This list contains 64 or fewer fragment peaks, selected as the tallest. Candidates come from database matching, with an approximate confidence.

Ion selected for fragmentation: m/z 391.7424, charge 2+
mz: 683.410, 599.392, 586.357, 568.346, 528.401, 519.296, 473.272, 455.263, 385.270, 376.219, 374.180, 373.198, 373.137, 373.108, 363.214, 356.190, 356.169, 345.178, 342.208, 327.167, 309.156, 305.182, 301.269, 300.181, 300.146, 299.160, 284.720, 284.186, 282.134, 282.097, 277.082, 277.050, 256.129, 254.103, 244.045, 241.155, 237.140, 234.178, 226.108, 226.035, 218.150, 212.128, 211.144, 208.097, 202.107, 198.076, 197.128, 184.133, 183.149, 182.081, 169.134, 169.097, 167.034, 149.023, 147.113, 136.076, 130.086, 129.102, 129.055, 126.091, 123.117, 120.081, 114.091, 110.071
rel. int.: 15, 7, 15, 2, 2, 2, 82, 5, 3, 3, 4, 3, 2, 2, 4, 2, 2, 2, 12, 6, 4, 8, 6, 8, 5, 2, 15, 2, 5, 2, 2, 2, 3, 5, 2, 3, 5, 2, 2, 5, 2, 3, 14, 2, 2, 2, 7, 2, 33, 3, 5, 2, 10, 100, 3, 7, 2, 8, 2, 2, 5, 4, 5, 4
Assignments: 147.113 y1, 218.150 y2, 305.182 y3, 376.219 y4, 473.272 y5, 237.140 y5++, 586.357 y6, 683.410 y7, 342.208 y7++, 197.128 b2, 129.102 y1-H2O, 130.086 y1-NH3, 455.263 y5-H2O, 568.346 y6-H2O, 169.134 a2, 256.129 int(PAS), 327.167 int(PASA)
Proposed sequence: VPLPASAK
Reliability: 99%
Next best: n/a
Modifications: none
Molecular formula: C36H63N9O10
Calculated monoisotopic mass: 781.4698 Da
Precursor mass error: +0.6 ppm
Intensity explained: 38%
Taxon: Homo sapiens
Order not fixed by the main ion series: none

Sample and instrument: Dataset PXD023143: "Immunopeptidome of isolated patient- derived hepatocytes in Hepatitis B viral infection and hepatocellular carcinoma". In terms of species, the sample is from Homo sapiens. Experimental condition: extract: HLA-I bound peptides (immunoprecipitation). Measurement was carried out with no protease digestion. Run on Orbitrap Fusion Lumos, fragmented with HCD.